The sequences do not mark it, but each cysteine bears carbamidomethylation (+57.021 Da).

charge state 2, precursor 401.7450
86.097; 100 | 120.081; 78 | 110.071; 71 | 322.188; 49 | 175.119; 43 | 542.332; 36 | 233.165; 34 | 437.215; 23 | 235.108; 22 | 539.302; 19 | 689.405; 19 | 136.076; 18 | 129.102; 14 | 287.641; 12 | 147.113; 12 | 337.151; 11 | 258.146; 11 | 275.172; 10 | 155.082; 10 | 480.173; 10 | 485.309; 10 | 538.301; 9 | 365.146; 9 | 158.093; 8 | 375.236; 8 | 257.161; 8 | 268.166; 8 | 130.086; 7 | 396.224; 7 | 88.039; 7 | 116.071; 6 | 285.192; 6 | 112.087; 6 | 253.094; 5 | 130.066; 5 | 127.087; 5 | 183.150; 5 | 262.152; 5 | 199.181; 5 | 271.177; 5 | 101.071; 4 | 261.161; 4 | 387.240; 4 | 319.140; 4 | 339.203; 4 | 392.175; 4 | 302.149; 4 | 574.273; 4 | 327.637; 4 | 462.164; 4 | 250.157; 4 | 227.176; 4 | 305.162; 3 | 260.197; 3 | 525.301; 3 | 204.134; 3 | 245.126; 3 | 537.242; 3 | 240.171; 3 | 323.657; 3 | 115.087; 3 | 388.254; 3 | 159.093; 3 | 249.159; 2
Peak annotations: y1 147.113; y2 275.172; y3 388.254; y4 485.309; y5 542.332; y6 689.405; b2 261.161; y1-18 129.102; y1-17 130.086; y2-18 257.161; y2-17 258.146; y5-17 525.301; a2 233.165; internal GPL 268.166; internal FGP 302.149; internal PLQ 339.203; internal GPLQ 396.224; immonium L/I 86.097; immonium Q 101.071; immonium F 120.081
Peptide candidates:
* LFGPLQK, near certain
Modified residues: none
Mass error: +0.7 ppm
Bonds covered: 6 of 6
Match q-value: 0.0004
Protein match: Fatty acyl-CoA reductase (A0A8R2C5Y3)
Organism: Bombyx mori
Neutral mass: 801.475 Da

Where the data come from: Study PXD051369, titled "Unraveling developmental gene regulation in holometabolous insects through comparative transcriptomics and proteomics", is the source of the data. Taxon: Bombyx mori. Experimental condition: material: whole animal; time: egg, freshly laid (white); stage: egg. The sample was digested using trypsin. Setup: Orbitrap Exploris 480, HCD.